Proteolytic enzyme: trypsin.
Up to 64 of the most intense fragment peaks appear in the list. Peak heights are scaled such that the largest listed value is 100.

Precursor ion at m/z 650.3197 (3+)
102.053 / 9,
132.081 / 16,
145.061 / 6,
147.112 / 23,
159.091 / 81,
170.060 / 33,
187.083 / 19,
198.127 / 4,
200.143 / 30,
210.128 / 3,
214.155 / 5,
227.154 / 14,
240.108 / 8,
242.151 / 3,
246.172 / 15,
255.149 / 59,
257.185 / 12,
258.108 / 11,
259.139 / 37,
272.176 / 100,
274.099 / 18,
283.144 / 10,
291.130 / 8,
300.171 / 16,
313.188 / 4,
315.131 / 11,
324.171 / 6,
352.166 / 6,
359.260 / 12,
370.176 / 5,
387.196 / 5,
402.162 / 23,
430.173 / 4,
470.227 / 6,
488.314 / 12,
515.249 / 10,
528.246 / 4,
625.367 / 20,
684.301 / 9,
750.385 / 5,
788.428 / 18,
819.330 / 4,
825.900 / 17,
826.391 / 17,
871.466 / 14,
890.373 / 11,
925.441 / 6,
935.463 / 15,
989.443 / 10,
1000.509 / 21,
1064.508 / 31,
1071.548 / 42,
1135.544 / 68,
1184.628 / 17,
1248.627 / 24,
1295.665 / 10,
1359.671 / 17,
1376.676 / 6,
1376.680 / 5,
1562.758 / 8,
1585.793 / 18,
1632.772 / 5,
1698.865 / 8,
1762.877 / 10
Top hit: WLSGEQLAEM(+15.99)YHELVK - confident, 99%
Molecular formula: C88H133N21O27S; Mass error: -1.4 ppm; Bond coverage: 13 of 15
Marked peaks: 272.18 (a2); 159.09 (immonium W); 1135.54 (y9); 1071.55 (y9-CH4SO); 1064.51 (y8); 1248.63 (y10); 147.11 (y1); 402.16 (int(SGEQ)); 1000.51 (y8-CH4SO); 625.37 (y5); 1585.79 (y14-CH4SO); 788.43 (y6); 1359.67 (y11-NH3); 1184.63 (y10-CH4SO); 300.17 (b2); 935.46 (y7); 871.47 (y7-CH4SO); 488.31 (y4); 359.26 (y3); 258.11 (int(EQ)); 315.13 (int(GEQ)); 1762.88 (y15); 684.30 (b6-NH3); 1698.87 (y15-CH4SO); 1562.76 (y13); 145.06 (int(SG)); 214.16 (int(QL-CO)); 1632.77 (y14-NH3); 1376.68 (y11); 313.19 (y5^2); 430.17 (int(YHE)); 242.15 (int(QL))